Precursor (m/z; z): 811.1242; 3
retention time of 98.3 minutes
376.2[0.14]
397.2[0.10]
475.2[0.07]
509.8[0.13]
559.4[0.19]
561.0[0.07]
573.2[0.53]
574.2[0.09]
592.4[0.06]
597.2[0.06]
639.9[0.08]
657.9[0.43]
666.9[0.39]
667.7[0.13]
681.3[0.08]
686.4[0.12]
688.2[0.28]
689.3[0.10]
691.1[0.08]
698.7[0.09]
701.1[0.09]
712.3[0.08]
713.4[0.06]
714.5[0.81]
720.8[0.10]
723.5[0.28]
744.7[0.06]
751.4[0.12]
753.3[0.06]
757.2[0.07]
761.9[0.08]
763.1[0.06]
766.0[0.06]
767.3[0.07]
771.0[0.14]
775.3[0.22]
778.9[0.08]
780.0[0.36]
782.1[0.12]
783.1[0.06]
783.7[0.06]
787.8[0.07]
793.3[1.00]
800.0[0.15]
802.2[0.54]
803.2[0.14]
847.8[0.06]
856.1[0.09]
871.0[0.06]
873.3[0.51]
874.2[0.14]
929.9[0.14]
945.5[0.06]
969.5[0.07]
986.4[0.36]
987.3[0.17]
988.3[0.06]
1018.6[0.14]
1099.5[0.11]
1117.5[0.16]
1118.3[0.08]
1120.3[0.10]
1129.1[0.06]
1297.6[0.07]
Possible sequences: {"(tmt)-VMQLFGLVNTLLANDPTSLR": "90%"}
Mods: a TMT 6/10/11-plex tag on the N-terminus
Elemental formula: C106[13C]4H184N27[15N]O31S
Theoretical neutral mass: 2430.3508 Da
Share of listed intensity explained: 57%
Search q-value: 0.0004
Protein match: Serine/threonine-protein kinase mTOR (MTOR, P42345)
Position in protein: 2198-2217
Protein's organism: Homo sapiens
Precursor neutral mass: 2430.351 Da
Order not shown by the fragments: V1-L7, N9-T10, P16-L19
Assigned peaks:
| m/z | ion |
|---|---|
| 509.8 | b7++ |
| 559.4 | b8++ |
| 573.2 | y5 |
| 574.2 | y5 M+1 |
| 657.9 | y12++ |
| 666.9 | b10++ |
| 688.2 | y6 |
| 689.3 | y6 M+1 |
| 714.5 | b11-H2O++ |
| 723.5 | b11++ |
| 771.0 | b12-H2O++ |
| 780.0 | b12++ |
| 802.2 | y7 |
| 803.2 | y7 M+1 |
| 873.3 | y8 |
| 874.2 | y8 M+1 |
| 929.9 | b15++ |
| 986.4 | y9 or y18++ |
| 1018.6 | b7 |
| 1099.5 | y10 |
| 1117.5 | b8 |
| 1129.1 | b19++ |
| 1297.6 | y12-NH3 |

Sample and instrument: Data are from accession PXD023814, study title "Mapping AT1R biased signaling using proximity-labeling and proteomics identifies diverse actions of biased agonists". Species of origin: Homo sapiens. Sample details: material: cells (streptavidin-enriched proximity-labeled proteins); genotype: doxycycline-inducible AT1R-APEX overexpression; extract: biotin-streptavidin enrichment; method: TMT multiplexed labeling, Orbitrap. Digested with trypsin. The data were collected using CID fragmentation. Fragment tolerance: 0.5 m/z.